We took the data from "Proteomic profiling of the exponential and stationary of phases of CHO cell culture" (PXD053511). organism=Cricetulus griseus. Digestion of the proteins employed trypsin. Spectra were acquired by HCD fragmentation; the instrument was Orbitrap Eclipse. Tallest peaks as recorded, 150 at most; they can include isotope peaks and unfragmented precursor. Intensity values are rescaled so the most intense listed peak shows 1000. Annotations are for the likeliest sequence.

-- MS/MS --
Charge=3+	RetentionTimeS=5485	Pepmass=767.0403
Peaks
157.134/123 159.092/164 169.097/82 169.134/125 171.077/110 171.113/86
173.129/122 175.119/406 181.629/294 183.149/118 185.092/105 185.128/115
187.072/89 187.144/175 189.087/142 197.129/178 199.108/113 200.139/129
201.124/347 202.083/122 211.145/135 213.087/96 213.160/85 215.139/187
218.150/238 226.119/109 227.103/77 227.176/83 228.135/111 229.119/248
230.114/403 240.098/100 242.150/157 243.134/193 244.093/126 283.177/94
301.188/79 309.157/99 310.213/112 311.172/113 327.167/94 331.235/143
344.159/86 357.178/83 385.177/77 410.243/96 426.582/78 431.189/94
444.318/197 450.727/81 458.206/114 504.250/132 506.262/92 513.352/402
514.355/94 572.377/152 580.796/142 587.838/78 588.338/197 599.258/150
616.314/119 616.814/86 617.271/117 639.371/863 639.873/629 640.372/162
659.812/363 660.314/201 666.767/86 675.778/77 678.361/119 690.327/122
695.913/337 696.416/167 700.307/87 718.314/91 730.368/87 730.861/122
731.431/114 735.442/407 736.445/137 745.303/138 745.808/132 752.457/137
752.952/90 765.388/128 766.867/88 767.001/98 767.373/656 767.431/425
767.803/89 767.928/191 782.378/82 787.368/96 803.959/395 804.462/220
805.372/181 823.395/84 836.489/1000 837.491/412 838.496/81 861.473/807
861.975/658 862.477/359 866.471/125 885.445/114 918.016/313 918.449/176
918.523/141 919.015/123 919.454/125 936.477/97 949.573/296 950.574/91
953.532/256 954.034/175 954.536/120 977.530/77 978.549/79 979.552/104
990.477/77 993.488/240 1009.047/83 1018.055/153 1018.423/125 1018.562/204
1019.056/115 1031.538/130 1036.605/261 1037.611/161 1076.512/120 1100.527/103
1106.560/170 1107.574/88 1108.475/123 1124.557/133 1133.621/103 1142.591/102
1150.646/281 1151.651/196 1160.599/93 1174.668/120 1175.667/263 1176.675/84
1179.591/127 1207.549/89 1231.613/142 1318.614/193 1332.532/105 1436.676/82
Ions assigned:
y7: 836.489
y7 M+1: 837.491
y6: 735.442
b2: 230.114
y2-NH3: 201.124
y8: 949.573
y10: 1150.646
y9: 1036.605
y2: 218.150
y4: 444.318
y10 M+1: 1151.651
imm W: 159.092
y9 M+1: 1037.611
y5: 572.377
b5-H2O: 599.258
y3: 331.235
y6 M+1: 736.445
y2-H2O: 200.139
b9: 1018.423
b5: 617.271
b12-H2O: 1332.532
y10-NH3: 1133.621
b2-NH3: 213.087
b4: 431.189
int. LTYQ: 506.262
y8 M+1: 950.574
b6: 718.314
b6-H2O: 700.307
b3: 344.159
y7 M+2: 838.496
Interpretation: TQNSWTQDGMNSLTYQLLAK
Probability: 0.99
Modified residues: none
Chemical formula: C99H155N27O34S
Theoretical neutral mass: 2298.0950 Da
Share of listed intensity explained: 24%
Cleavages seen: 15 of 19
Precursor neutral mass: 2298.099 Da